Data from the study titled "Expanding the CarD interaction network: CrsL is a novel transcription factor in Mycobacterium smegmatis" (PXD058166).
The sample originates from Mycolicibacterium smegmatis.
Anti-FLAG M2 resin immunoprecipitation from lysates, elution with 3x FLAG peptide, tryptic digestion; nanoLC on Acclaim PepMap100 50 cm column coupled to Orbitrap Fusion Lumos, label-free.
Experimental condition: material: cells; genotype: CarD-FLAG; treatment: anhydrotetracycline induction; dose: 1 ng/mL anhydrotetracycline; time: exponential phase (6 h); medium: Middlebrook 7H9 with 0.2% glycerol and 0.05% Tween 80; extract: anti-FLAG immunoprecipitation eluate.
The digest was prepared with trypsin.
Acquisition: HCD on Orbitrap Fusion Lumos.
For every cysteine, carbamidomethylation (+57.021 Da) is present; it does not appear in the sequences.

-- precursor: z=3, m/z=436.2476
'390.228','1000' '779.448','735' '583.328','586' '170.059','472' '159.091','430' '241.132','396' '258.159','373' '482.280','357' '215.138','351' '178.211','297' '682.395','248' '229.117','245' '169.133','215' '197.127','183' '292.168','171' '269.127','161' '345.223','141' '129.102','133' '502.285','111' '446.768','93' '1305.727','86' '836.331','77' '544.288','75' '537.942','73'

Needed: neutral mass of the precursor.
From (m/z − 1.00728) × 3 we get 1305.721 Da.

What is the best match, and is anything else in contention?
WVELPVTHGIR (prob. 99%)

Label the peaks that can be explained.
y3 (345.223), y4 (482.280), y5 (583.328), y5++ (292.168), y6 (682.395), y7 (779.448), y7++ (390.228), y8++ (446.768), y9-H2O++ (502.285), a2 (258.159), internal PV-CO (169.133), internal PV (197.127), internal VE (229.117), immonium W (159.091)

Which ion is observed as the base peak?
m/z 390.228 is assigned as y7++, that is, the last 7 residues (PVTHGIR), charge 2+.

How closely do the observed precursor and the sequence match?
theoretical_mz=436.2471; error=+1.2 ppm.

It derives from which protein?
Phosphoglycerate mutase family protein (MSMEG_1926, A0QTQ4), residues 158 to 168.

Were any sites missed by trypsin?
It has none.